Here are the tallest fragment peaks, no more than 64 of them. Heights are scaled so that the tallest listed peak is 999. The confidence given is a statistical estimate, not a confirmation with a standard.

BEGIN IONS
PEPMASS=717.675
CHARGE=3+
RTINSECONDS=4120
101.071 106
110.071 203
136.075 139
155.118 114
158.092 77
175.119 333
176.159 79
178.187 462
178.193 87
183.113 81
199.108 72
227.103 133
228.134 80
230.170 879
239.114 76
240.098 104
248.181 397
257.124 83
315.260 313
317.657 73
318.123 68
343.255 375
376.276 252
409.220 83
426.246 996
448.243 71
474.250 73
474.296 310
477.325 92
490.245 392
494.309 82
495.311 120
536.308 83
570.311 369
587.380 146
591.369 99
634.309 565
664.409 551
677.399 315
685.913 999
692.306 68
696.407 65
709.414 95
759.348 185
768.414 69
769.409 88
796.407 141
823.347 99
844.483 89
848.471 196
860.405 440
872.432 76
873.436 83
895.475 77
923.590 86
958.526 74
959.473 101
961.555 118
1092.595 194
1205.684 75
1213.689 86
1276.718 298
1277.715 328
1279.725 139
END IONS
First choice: (tmt)-AM(ox)ADPEVQQIMSDPAM(ox)R [0.98]
Modifications: a TMT 6/10/11-plex tag on the N-terminus, oxidation on M2 and oxidation on M16
Elemental formula: C85[13C]4H148N23[15N]O31S3
Matched intensity: 38%
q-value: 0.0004
From protein: Stress-induced-phosphoprotein 1 (STIP1, P31948)
Location: 489-505
Organism: Homo sapiens
Order not shown by the fragments: A1-M2, A3-D4, P5-E6, Q8-I10, S12-D13, P14-M16
Peak annotations:
175.119  y(1) +R
490.245  y(4) +PAM(ox)
692.306  y(6) +SD
823.347  y(7) +M
448.243  b(2) +(tmt)-AM(ox)
634.309  b(4) +AD
860.405  b(6) +PE
959.473  b(7) +V
158.092  y(1)-NH3
426.246  y(4)-CH4SO
759.348  y(7)-CH4SO
872.432  y(8)-CH4SO
570.311  b(4)-CH4SO
796.407  b(6)-CH4SO
895.475  b(7)-CH4SO
101.071  imm(Q)
230.170  whole tag
873.436  y(8)-CH4SO isotope

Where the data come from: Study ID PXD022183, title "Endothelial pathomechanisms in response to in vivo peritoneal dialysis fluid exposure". The sample was taken from Homo sapiens. For digestion, trypsin was used. Fragmentation by HCD; spectra measured on Q Exactive.